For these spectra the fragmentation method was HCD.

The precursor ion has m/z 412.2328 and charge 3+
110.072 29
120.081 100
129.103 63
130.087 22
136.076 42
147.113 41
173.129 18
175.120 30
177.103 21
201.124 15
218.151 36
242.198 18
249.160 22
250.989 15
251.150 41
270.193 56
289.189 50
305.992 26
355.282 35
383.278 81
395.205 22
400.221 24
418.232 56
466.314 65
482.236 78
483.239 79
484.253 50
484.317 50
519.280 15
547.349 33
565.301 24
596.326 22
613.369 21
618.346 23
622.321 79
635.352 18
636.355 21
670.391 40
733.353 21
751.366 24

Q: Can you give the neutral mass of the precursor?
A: 1233.677 Da, from (m/z − 1.00728) × 3.

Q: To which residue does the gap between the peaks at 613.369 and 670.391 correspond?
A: Taking the difference yields 57.022, in agreement with glycine (G), residue mass 57.021.

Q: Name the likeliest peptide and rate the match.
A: RIITEGFEAAK (confidence 99%)

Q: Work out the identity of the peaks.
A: immonium F (120.081) | y1-H2O (129.103) | y1-NH3 (130.087) | y1 (147.113) | y2-NH3 (201.124) | y2 (218.151) | a2 (242.198) | b2 (270.193) | y3 (289.189) | a3 (355.282) | b3 (383.278) | y4-H2O (400.221) | y4 (418.232) | b4-H2O (466.314) | y5 (565.301) | b5 (613.369) | y6 (622.321) | b6 (670.391) | y7-H2O (733.353) | y7 (751.366)

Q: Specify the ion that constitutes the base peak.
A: Peak m/z 120.081 -> immonium F: the immonium ion of phenylalanine.

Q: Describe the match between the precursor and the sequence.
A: Since the calculated m/z is 412.2312, the error works out to +3.9 ppm.